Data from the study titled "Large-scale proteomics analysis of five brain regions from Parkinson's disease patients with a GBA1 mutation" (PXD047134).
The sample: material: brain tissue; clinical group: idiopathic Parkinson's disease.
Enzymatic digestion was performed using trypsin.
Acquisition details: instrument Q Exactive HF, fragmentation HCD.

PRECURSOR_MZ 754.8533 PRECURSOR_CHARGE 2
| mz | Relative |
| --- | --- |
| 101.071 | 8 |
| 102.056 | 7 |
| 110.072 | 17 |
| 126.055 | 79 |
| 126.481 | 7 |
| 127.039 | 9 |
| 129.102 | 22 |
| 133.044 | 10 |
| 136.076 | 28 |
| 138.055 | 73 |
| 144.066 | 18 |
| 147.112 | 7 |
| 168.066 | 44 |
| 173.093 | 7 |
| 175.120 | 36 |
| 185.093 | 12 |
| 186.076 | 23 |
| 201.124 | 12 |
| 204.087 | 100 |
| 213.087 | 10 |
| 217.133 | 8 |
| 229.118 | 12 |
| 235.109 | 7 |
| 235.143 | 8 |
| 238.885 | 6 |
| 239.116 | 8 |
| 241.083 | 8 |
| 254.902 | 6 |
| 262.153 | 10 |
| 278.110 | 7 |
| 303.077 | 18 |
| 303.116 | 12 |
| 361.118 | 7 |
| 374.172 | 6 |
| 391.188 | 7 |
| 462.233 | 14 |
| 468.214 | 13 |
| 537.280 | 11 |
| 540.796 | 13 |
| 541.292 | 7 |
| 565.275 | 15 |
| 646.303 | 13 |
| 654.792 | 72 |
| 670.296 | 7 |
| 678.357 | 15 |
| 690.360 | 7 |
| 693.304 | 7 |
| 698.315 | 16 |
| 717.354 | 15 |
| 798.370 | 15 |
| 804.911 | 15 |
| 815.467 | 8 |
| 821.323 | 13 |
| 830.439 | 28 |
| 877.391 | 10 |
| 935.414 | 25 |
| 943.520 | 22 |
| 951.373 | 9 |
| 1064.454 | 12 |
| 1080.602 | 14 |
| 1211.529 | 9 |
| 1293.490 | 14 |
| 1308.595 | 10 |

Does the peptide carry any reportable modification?
No modifications to list.

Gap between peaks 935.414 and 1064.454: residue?
The residue mass of glutamate (E) is 129.043, which matches the gap of 129.040.

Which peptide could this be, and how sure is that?
ISPFEHQTYCQR
ID confidence: almost certain
Other possibilities: nothing close

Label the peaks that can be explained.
[(101.071, "Q immonium"), (102.056, "E immonium"), (110.072, "H immonium"), (136.076, "Y immonium"), (175.120, "y1"), (201.124, "b2"), (374.172, "internal PFE"), (468.214, "y7++"), (654.792, "y10++"), (670.296, "y5"), (698.315, "y11++"), (798.370, "y6"), (935.414, "y7"), (1064.454, "y8"), (1211.529, "y9"), (1308.595, "y10")]

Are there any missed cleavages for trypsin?
Count: 0.

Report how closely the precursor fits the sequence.
Since the calculated m/z is 754.8512, the error works out to +2.8 ppm.